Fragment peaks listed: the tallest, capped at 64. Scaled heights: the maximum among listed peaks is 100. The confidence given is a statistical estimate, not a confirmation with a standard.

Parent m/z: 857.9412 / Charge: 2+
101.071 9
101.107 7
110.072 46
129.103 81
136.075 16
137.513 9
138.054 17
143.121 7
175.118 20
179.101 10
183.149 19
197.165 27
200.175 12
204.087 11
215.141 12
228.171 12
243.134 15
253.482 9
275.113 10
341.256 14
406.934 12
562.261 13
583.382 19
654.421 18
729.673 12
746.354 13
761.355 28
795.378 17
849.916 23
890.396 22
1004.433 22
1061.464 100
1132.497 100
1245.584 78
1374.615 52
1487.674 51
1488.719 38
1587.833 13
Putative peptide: KVLELAGNEAQNSGER [confident, 99%]
Modified residues: none; Elemental formula: C70H119N23O27; Theoretical neutral mass: 1713.8646 Da; Error: +1.9 ppm; Matched intensity: 56%; Backbone bonds with an ion: 10 of 15; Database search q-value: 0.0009; Observed mass: 1713.868 Da; Termini: one end was not made by the enzyme; Order not fixed by the main ion series: K1-V2, A10-Q11, N12-E15
Fragment matches: 101.071 = Q immonium, 101.107 = a1, 175.118 = y1, 200.175 = a2, 215.141 = internal LE-CO, 228.171 = b2, 243.134 = internal LE, 341.256 = b3, 562.261 = y5, 583.382 = b5, 654.421 = b6, 761.355 = y7, 890.396 = y8, 1004.433 = y9, 1061.464 = y10, 1132.497 = y11, 1245.584 = y12, 1374.615 = y13

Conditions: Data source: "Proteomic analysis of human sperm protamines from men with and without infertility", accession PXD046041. The sample was sourced from Homo sapiens. Experimental condition: material: sperm; extract: acid-extracted protamines, gel bands of protamine 1 and 2. The peptides result from digestion with trypsin. What were the spectra measured on? Orbitrap Fusion Lumos.